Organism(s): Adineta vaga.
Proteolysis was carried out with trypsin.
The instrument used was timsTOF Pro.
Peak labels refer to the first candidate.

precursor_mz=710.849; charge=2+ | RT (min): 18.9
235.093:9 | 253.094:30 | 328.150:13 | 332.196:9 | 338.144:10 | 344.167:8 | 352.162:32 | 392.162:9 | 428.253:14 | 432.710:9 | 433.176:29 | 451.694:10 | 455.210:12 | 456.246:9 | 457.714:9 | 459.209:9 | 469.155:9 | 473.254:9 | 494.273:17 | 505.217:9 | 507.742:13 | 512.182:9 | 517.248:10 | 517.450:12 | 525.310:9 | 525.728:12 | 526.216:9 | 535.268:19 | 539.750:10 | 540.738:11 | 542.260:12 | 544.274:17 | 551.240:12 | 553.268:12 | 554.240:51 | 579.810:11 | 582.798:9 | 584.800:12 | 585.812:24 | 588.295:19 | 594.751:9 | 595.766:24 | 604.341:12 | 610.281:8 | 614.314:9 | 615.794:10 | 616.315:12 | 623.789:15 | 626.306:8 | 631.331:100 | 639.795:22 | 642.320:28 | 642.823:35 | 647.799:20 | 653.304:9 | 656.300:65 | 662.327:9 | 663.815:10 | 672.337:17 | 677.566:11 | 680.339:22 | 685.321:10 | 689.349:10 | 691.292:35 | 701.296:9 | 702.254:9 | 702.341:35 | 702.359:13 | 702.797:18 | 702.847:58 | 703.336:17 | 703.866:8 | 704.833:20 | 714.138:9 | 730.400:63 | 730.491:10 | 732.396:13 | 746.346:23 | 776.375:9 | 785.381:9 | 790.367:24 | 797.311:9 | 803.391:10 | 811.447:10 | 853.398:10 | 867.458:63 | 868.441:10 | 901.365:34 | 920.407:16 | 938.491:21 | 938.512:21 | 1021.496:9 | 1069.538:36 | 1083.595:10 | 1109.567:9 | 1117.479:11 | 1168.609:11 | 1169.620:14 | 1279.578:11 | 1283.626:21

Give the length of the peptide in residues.
12 residues.

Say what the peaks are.
y4 (494.273), y5 (631.331), y6 (730.400), y7 (867.458), y8 (938.491), y9 (1069.538), y9 2+ (535.268), y10 (1168.609), y11 (1283.626), y11 2+ (642.320), b2 (253.094), b3 (352.162), b5 (554.240), b6 (691.292), b7 (790.367), b11 2+ (623.789), b8-H2O 2+ (455.210), precursor-NH3 2+ (702.341), y11 2+ M+1 (642.823), precursor-NH3 2+ M+1 (702.847), y10 M+1 (1169.620)

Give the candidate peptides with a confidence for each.
HDVMAHVHTFAR
Certainty: 0.99

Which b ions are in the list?
b2, b3, b5, b6, b7 and b11.

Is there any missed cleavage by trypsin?
None were missed.

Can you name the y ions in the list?
y4, y5, y6, y7, y8, y9, y10 and y11.

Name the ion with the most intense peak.
The identity of the m/z 631.331 peak is y5: the last 5 residues (HTFAR), charge 1+.